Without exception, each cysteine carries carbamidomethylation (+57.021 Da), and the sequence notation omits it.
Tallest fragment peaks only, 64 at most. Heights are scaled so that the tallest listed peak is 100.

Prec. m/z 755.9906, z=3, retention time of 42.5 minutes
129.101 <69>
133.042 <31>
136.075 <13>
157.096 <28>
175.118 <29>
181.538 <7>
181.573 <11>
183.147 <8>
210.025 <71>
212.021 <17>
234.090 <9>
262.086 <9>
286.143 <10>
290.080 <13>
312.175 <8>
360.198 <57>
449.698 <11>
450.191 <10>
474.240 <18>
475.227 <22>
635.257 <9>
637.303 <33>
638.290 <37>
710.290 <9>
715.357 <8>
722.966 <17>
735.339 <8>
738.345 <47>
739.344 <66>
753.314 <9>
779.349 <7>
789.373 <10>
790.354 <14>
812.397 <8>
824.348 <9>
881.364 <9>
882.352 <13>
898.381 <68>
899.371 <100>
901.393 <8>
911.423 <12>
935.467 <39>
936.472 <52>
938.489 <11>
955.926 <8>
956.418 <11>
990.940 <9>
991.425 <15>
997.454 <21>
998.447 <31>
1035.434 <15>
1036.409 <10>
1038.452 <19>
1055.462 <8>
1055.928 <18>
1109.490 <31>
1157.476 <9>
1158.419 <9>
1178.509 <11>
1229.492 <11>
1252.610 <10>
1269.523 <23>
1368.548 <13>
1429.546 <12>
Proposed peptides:
1) GVECTYKAEACVCTYNGQR - 0.90
Modified residues: only the fixed ones | Molecular formula: C92H144N28O33S3 | Monoisotopic mass: 2264.9613 Da | Precursor mass error: -5.0 ppm | Matched intensity: 42% | Source protein: Mucin-5AC (MUC5AC, P98088) | Protein's organism: Homo sapiens | Observed mass: 2264.950 Da
Peaks accounted for: 129.101 is a2, 133.042 is immonium C(cam), 136.075 is immonium Y, 157.096 is b2, 175.118 is y1, 286.143 is b3, 360.198 is y3, 449.698 is y7^2, 474.240 is y4, 635.257 is b11^2, 637.303 is y5, 710.290 is b6, 738.345 is y6, 881.364 is y7-NH3, 898.381 is y7, 990.940 is y16^2, 997.454 is y8, 1038.452 is b9, 1055.462 is y17^2, 1109.490 is b10, 1157.476 is y9, 1269.523 is b11

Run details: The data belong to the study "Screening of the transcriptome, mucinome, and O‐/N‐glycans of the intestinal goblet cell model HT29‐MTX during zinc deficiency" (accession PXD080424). The origin of the sample is Homo sapiens. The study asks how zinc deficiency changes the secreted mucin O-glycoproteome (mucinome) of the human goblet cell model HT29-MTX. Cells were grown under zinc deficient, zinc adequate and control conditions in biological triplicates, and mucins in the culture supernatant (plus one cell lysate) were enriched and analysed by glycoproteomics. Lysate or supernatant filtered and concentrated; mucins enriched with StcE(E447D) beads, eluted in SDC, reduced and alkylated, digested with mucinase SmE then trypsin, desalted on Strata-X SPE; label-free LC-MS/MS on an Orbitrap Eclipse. Digestion enzyme: trypsin. Instrument used: Orbitrap Eclipse. Fragmentation used: HCD.